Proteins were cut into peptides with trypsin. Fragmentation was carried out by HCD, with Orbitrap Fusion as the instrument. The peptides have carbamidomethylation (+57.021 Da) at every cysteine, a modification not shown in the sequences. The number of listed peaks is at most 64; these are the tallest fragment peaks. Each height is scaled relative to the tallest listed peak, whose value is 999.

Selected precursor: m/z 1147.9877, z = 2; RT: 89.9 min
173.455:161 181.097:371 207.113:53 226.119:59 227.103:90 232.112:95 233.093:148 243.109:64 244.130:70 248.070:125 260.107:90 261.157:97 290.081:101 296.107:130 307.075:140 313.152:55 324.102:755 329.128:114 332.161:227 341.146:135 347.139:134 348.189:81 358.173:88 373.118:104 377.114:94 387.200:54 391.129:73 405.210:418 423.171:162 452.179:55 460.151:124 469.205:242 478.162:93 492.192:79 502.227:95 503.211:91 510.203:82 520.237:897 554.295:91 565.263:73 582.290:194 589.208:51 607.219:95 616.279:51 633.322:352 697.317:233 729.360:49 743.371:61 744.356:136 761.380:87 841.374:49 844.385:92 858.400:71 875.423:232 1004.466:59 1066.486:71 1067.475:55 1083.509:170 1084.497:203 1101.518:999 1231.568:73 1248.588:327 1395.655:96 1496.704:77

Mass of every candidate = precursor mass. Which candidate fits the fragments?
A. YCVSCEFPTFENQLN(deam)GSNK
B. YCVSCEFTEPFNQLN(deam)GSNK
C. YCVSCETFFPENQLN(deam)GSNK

C, which is YCVSCETFFPENQLN(deam)GSNK.

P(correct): 0.99
Fragment annotation: [(227.103, "int PE"), (232.112, "int CV-CO"), (243.109, "int NQ"), (244.130, "y2-NH3"), (248.070, "int SC"), (260.107, "int CV"), (261.157, "y2"), (290.081, "int CE"), (296.107, "a2"), (324.102, "b2"), (329.128, "int CVS-H2O"), (341.146, "int PEN"), (347.139, "int CVS"), (348.189, "y3"), (373.118, "int CET-H2O"), (377.114, "int SCE"), (387.200, "y4-H2O"), (391.129, "int CET"), (405.210, "y4"), (423.171, "b3"), (469.205, "int PENQ"), (478.162, "int SCET"), (492.192, "b4-H2O"), (502.227, "y5-H2O"), (503.211, "y5-NH3"), (510.203, "b4"), (520.237, "y5"), (582.290, "int PENQL"), (616.279, "y11-NH3^2"), (633.322, "y6"), (697.317, "int PENQLN(deam)"), (743.371, "y7-H2O"), (744.356, "y7-NH3"), (761.380, "y7"), (858.400, "y8-NH3"), (875.423, "y8"), (1004.466, "y9"), (1083.509, "y10-H2O"), (1084.497, "y10-NH3"), (1101.518, "y10"), (1231.568, "y11-NH3"), (1248.588, "y11"), (1395.655, "y12"), (1496.704, "y13")]